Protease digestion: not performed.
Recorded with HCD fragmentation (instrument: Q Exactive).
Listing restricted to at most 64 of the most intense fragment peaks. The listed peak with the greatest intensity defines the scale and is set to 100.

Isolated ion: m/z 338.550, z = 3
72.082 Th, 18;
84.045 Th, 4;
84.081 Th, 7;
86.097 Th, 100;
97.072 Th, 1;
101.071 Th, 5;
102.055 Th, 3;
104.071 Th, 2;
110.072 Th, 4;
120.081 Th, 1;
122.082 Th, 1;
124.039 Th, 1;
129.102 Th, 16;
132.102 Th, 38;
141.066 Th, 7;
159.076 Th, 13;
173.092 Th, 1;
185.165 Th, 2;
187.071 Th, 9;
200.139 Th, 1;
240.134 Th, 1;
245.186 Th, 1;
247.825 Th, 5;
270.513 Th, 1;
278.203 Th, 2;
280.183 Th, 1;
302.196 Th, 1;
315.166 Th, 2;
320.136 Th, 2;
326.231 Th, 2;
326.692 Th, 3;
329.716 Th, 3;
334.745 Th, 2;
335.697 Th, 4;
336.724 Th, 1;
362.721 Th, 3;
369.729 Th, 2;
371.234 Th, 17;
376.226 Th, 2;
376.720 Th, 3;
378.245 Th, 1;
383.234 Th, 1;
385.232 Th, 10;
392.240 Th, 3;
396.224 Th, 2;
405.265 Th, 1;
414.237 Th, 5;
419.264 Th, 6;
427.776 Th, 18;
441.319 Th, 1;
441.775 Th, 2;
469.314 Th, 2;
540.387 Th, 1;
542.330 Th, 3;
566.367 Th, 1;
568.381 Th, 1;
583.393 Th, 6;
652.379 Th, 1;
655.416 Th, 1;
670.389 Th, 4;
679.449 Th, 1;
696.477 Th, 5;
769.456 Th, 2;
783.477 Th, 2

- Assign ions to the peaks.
  y1 132.102; y2 245.186; b2 187.071; b3 315.166; b4 414.237; b5 542.330; b6 670.389; b6(2+) 335.697; b7 769.456; b7(2+) 385.232; b8(2+) 441.775; b4-H2O 396.224; b6-H2O 652.379; b6-H2O(2+) 326.692; b7-H2O(2+) 376.226; b7-NH3(2+) 376.720; a2 159.076; KQVL internal 469.314; immonium V 72.082; immonium E-H2O 84.045; immonium K-NH3 84.081; immonium L/I 86.097; immonium Q 101.071; immonium E 102.055

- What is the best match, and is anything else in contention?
  GEKVKQVLL 99%

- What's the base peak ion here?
  Peak m/z 86.097 -> immonium L/I: the immonium ion of leucine or isoleucine.